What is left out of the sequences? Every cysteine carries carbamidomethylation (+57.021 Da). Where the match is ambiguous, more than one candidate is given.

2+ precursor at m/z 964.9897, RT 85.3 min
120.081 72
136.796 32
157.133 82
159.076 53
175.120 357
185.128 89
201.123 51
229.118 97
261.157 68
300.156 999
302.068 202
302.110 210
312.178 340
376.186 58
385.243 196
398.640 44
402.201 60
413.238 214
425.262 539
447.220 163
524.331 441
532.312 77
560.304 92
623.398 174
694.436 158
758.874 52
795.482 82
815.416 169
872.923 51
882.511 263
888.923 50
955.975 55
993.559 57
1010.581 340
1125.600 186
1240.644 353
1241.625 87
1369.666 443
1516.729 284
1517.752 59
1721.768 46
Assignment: ALDLFEDDQSTAVVLHR (high, 99%)
Elemental formula: C84H133N23O29
Monoisotopic mass: 1927.9640 Da
Precursor error: +0.5 ppm
Bond coverage: 15 of 16
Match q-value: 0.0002
Residues the ladder does not order: A1-L2
Interpreted peaks:
- imm(F), 120.08
- a(2), 157.13
- y(1), 175.12
- b(2), 185.13
- int. LD-CO, 201.12
- int. LD, 229.12
- int. LF, 261.16
- b(3), 300.16
- y(2), 312.18
- int. DLF, 376.19
- a(4), 385.24
- b(4), 413.24
- y(3), 425.26
- y(4), 524.33
- a(5), 532.31
- b(5), 560.30
- y(5), 623.40
- y(6), 694.44
- y(13)²⁺, 758.87
- y(7), 795.48
- y(14)²⁺, 815.42
- y(15)²⁺, 872.92
- y(8), 882.51
- prec-H2O²⁺, 955.98
- y(9)-NH3, 993.56
- y(9), 1010.58
- y(10), 1125.60
- y(11), 1240.64
- y(12), 1369.67
- y(13), 1516.73

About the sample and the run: The sample comes from Arabidopsis thaliana. Sample conditions: strain: Columbia-0; genotype: wild type. Proteolytic enzyme: trypsin. Instrument used: Q Exactive HF. Fragmentation used: HCD.